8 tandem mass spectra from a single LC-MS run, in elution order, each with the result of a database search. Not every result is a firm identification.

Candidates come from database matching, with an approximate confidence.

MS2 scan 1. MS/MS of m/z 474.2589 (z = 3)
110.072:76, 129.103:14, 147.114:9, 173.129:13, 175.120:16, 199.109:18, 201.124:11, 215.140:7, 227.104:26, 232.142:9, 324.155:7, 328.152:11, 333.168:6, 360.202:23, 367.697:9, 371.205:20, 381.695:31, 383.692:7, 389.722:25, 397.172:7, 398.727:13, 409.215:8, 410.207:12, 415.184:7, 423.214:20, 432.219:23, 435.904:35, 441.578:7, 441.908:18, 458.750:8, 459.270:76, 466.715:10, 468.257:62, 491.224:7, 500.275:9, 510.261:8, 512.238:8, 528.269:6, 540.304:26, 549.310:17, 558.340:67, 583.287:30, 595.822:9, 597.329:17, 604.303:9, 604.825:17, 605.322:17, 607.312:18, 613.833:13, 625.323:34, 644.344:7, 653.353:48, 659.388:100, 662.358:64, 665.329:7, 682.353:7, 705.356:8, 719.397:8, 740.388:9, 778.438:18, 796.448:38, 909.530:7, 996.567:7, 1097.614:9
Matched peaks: 175.120 y1 +R, 232.142 y2 +G, 360.202 y3 +Q, 459.270 y4 +V, 558.340 y5 +V, 659.388 y6 +T, 796.448 y7 +H, 398.727 y7++, 909.530 y8 +L, 996.567 y9 +S, 1097.614 y10 +T, 549.310 y10++, 613.833 y11++ +E, 662.358 y12++ +P, 441.908 y12+++, 324.155 b3 +PPE, 512.238 b5 +TS, 625.323 b6 +L, 381.695 b7++ +H, 432.219 b8++ +T, 778.438 y7-H2O, 389.722 y7-H2O++, 540.304 y10-H2O++, 604.825 y11-H2O++, 605.322 y11-NH3++, 653.353 y12-H2O++, 607.312 b6-H2O, 423.214 b8-H2O++, 597.329 a6, 468.257 prec-H2O+++, 173.129 int. SL-CO, 199.109 int. PE-CO, 201.124 int. SL, 227.104 int. PE, 328.152 int. PET, 415.184 int. PETS, 528.269 int. PETSL, 665.329 int. PETSLH, 110.072 imm(H)
Peptide matches:
#1 PPETSLHTVVQGR (confidence 99%)
Calculated monoisotopic mass: 1419.7470 Da | Intensity explained: 79% | From protein: F-box only protein 42 (FBXO42, Q6P3S6) | Stretches of unproven order: none

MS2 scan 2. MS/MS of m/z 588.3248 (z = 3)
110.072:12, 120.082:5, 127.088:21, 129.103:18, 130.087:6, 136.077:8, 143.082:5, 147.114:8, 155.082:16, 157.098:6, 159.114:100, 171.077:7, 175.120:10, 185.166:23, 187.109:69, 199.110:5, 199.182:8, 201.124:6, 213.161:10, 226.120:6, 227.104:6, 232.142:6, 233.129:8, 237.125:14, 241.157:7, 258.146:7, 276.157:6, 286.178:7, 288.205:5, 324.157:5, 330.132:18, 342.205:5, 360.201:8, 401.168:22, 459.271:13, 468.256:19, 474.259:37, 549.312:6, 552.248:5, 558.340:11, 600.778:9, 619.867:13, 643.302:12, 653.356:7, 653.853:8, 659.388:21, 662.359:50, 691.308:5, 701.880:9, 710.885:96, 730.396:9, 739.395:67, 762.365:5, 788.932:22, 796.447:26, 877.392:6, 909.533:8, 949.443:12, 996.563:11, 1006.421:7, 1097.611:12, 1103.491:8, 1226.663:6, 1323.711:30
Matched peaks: 175.120 y1 +R, 232.142 y2 +G, 360.201 y3 +Q, 459.271 y4 +V, 558.340 y5 +V, 659.388 y6 +T, 796.447 y7 +H, 909.533 y8 +L, 996.563 y9 +S, 1097.611 y10 +T, 549.312 y10++, 1226.663 y11 +E, 1323.711 y12 +P, 662.359 y12++, 710.885 y13++ +P, 739.395 y14++ +G, 788.932 y15++ +V, 187.109 b2 +SV, 286.178 b3 +V, 653.356 y12-H2O++, 701.880 y13-H2O++, 730.396 y14-H2O++, 159.114 a2, 127.088 int. GP-CO, 129.103 int. VG-CO, 155.082 int. GP, 157.098 int. VG, 199.110 int. PE-CO, 201.124 int. SL, 227.104 int. PE, 324.157 int. PPE, 110.072 imm(H), 653.853 y12-H2O++ isotope
Peptide matches:
#1 SVVGPPETSLHTVVQGR (confidence 99%)
Calculated monoisotopic mass: 1761.9373 Da | Intensity explained: 69% | From protein: F-box only protein 42 (FBXO42, Q6P3S6) | Stretches of unproven order: S1-V2

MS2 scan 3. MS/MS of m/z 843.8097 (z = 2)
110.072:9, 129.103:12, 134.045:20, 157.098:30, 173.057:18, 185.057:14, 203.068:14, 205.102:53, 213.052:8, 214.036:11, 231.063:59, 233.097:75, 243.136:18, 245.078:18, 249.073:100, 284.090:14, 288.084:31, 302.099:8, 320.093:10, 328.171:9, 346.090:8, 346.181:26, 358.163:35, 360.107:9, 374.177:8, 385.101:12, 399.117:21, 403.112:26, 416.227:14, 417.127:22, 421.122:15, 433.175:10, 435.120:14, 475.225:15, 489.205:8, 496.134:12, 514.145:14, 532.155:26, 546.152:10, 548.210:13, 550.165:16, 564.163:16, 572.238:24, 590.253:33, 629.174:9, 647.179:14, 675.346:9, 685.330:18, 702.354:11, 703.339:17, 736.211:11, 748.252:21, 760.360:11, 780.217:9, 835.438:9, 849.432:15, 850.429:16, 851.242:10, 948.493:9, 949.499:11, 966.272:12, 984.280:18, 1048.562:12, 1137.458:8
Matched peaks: 134.045 y1 +D, 249.073 y2 +D, 421.122 y4 +GD, 550.165 y5 +E, 780.217 y7 +DD, 984.280 y9 +GM[+15.9949], 233.097 b2 +TM, 346.181 b3 +L, 475.225 b4 +E, 590.253 b5 +D, 703.339 b6 +L, 760.360 b7 +G, 1137.458 b10 +M[+15.9949]DD, 231.063 y2-H2O, 346.090 y3-H2O, 403.112 y4-H2O, 532.155 y5-H2O, 647.179 y6-H2O, 966.272 y9-H2O, 328.171 b3-H2O, 572.238 b5-H2O, 685.330 b6-H2O, 205.102 a2, 675.346 a6, 173.057 int. GD, 243.136 int. LE, 245.078 int. ED, 284.090 int. DEG-H2O, 288.084 int. GDD, 302.099 int. DEG, 320.093 int. GM[+15.9949]D, 358.163 int. LED, 360.107 int. DDE, 374.177 int. MLE, 417.127 int. DDEG, 433.175 int. DLGM[+15.9949], 435.120 int. GM[+15.9949]DD, 489.205 int. MLED
Peptide matches:
#1 TMLEDLGM[+15.9949]DDEGDDD (confidence 99%)
Calculated monoisotopic mass: 1685.5920 Da | Intensity explained: 71% | From protein: S-phase kinase-associated protein 1 (SKP1, P63208) | Stretches of unproven order: T1-M2, G12-D13

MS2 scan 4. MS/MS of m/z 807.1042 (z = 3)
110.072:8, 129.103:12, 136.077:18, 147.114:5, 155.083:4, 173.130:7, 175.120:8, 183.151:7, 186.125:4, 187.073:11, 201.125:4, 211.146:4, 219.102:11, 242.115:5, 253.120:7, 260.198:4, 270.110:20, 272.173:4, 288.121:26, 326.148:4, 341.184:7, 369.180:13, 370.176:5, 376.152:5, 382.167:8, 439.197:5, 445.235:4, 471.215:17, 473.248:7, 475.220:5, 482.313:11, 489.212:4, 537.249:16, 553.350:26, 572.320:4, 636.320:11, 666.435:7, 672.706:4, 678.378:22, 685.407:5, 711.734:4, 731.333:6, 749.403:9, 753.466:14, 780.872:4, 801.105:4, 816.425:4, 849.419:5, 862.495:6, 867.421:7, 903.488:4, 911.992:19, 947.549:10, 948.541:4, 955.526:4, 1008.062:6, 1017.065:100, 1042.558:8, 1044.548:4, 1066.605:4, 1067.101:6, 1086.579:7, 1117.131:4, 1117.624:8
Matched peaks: 175.120 y1 +R, 553.350 y5, 666.435 y6 +L, 753.466 y7 +S, 911.992 y18++, 1017.065 y20++ +PI, 1066.605 y21++ +V, 1117.131 y22++ +T, 187.073 b2 +GE, 288.121 b3 +T, 903.488 y18-NH3++, 1008.062 y20-H2O++, 270.110 b3-H2O, 369.180 b4-H2O, 801.105 prec-H2O+++, 155.083 int. PG, 173.130 int. TV-CO, 183.151 int. PI-CO, 201.125 int. TV, 211.146 int. PI, 110.072 imm(H), 1067.101 y21++ isotope, 1117.624 y22++ isotope
Peptide matches:
#1 GETVPIPRPGPAQGDGHSLPPIAR (confidence 90%)
Calculated monoisotopic mass: 2418.2768 Da | Intensity explained: 51% | From protein: F-box only protein 42 (FBXO42, Q6P3S6) | Stretches of unproven order: G1-E2, P5-I6, P7-H17, P20-A23

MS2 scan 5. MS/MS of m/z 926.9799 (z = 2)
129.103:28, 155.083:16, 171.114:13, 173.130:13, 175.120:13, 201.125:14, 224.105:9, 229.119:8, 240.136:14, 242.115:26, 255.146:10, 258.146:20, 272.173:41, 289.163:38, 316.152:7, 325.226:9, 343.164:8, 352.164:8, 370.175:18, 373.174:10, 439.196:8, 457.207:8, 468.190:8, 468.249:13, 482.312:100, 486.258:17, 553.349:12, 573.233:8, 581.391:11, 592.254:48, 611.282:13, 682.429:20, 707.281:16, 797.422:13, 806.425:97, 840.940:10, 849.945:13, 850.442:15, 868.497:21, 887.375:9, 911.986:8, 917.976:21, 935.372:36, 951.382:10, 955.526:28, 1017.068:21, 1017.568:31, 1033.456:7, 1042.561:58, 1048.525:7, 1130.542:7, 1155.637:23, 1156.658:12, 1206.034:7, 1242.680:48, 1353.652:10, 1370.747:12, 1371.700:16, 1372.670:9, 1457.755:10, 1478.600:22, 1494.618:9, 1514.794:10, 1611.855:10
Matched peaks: 175.120 y1 +R, 272.173 y2 +P, 482.312 y4 +PI, 682.429 y6 +TV, 868.497 y8 +GE, 955.526 y9 +S, 1042.561 y10 +S, 1155.637 y11 +L, 1242.680 y12 +S, 1370.747 y13 +Q, 1457.755 y14 +S, 1514.794 y15 +G, 1611.855 y16 +P, 806.425 y16++, 849.945 y17++ +S, 155.083 b2 +PG, 242.115 b3 +S, 611.282 b7, 255.146 y2-NH3, 797.422 y16-H2O++, 840.940 y17-H2O++, 224.105 b3-H2O, 1353.652 b15-H2O, 917.976 prec-H2O++, 173.130 int. SL-CO, 201.125 int. SL, 370.175 int. PGSQ, 457.207 int. PGSQS, 850.442 y17++ isotope
Peptide matches:
#1 PGSPGSQSLSSGETVPIPR (confidence 99%)
Calculated monoisotopic mass: 1851.9327 Da | Intensity explained: 58% | From protein: F-box only protein 42 (FBXO42, Q6P3S6) | Stretches of unproven order: P1-G2, G12-E13, T14-V15, P16-I17

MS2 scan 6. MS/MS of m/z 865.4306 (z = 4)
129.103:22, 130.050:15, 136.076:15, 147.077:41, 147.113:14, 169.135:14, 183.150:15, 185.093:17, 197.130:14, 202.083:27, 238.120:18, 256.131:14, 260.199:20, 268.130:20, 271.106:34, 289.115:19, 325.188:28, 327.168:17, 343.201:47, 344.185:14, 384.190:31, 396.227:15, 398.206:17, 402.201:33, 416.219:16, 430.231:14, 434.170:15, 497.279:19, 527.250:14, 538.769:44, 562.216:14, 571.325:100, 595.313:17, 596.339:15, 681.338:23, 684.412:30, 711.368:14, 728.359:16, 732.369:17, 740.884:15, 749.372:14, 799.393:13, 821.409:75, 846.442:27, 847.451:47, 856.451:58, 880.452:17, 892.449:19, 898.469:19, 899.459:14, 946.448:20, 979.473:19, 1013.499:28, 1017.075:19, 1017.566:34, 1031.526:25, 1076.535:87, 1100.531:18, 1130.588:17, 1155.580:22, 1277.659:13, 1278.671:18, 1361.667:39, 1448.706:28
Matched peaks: 147.113 y1 +K, 260.199 y2 +L, 595.313 y5 +GYD, 821.409 y7 +PE, 892.449 y8 +A, 979.473 y9 +S, 1076.535 y10 +P, 538.769 y10++, 1361.667 y13 +PST, 681.338 y13++, 1448.706 y14 +S, 202.083 b3 +GGS, 402.201 b5 +LS, 728.359 b9, 799.393 b10 +A, 898.469 b11 +V, 129.103 y1-H2O, 384.190 b5-H2O, 880.452 b11-H2O, 238.120 int. PGT-H2O, 256.131 int. PGT, 289.115 int. GGSS, 327.168 int. PGTA, 343.201 int. TAAV, 398.206 int. PGTAA, 497.279 int. PGTAAV, 562.216 int. PEGYD, 136.076 imm(Y)
Peptide matches:
#1 GGSLSPGTAAVGGSSLDSPVQ[+0.9840]AISPSTPSAPEGYDLK (confidence 75%)
#2 GGSLSPGTAAVGGSSLDSPVQAISPSTPSAPEGYDLK with an M+1 precursor (confidence 10%)
Deamidation and a 13C precursor both add about 1 Da.
From protein: F-box only protein 42 (FBXO42, Q6P3S6)

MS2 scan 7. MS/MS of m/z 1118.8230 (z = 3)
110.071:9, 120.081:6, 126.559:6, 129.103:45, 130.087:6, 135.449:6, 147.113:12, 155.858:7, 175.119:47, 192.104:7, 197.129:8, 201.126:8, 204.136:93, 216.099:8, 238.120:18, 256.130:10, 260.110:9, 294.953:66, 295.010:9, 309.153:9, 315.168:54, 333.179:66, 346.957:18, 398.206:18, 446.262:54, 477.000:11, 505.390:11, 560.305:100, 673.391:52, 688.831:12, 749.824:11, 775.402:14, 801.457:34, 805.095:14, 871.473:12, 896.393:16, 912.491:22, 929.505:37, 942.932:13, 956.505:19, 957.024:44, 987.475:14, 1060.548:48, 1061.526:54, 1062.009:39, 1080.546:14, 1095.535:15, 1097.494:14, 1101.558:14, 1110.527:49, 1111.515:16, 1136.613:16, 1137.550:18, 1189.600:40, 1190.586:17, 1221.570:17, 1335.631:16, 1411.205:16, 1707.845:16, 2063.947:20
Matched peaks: 147.113 y1 +K, 204.136 y2 +G, 333.179 y3 +E, 446.262 y4 +L, 560.305 y5 +N, 673.391 y6 +L, 801.457 y7 +Q, 929.505 y8 +Q, 1060.548 y9 +M, 1189.600 y10 +E, 987.475 y18++, 129.103 y1-H2O, 130.087 y1-NH3, 315.168 y3-H2O, 912.491 y8-NH3, 216.099 int. SQ, 120.081 imm(F)
Peptide matches:
#1 GC[+57.0215]SEQESQPC[+57.0215]AFIGIGNSDQEMQQLNLEGK (confidence 90%)
Calculated monoisotopic mass: 3353.4599 Da | Intensity explained: 47% | From protein: Recombining binding protein suppressor of hairless (RBPJ, Q06330) | Stretches of unproven order: G1-F12, I13-Q20

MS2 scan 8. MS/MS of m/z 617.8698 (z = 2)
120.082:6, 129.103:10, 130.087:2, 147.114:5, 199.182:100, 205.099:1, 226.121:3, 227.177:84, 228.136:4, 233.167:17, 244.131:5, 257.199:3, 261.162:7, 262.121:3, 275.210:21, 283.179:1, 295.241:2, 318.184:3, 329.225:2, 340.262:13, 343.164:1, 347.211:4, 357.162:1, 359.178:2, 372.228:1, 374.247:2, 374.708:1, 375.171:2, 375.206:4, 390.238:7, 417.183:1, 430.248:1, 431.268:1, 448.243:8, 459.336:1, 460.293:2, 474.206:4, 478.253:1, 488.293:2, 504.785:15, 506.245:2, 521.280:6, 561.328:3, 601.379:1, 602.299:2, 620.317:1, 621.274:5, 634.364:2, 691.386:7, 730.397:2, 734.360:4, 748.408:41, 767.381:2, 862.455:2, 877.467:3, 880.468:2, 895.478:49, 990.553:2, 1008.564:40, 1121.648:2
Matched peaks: 147.114 y1 +K, 275.210 y2 +K, 390.238 y3 +D, 521.280 y4 +M, 634.364 y5 +L, 691.386 y6 +G, 748.408 y7 +G, 374.708 y7++, 895.478 y8 +F, 448.243 y8++, 1008.564 y9 +I, 504.785 y9++, 1121.648 y10 +I, 561.328 y10++, 227.177 b2 +LI, 340.262 b3 +I, 601.379 b6 +FGG, 129.103 y1-H2O, 130.087 y1-NH3, 257.199 y2-H2O, 372.228 y3-H2O, 730.397 y7-H2O, 877.467 y8-H2O, 990.553 y9-H2O, 199.182 a2, 205.099 int. FG, 228.136 int. GGL, 233.167 int. IF-CO, 244.131 int. DK, 261.162 int. IF, 262.121 int. FGG, 318.184 int. IFG, 359.178 int. GGLM, 374.247 int. IIF, 375.171 int. MDK, 375.206 int. IFGG, 417.183 int. GLMD, 431.268 int. IIFG, 120.082 imm(F)
Peptide matches:
#1 LIIFGGLMDKK (confidence 99%)
Calculated monoisotopic mass: 1233.7155 Da | Intensity explained: 91% | From protein: F-box only protein 42 (FBXO42, Q6P3S6) | Stretches of unproven order: none

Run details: Sample origin: Homo sapiens. Precursor fragmentation: HCD.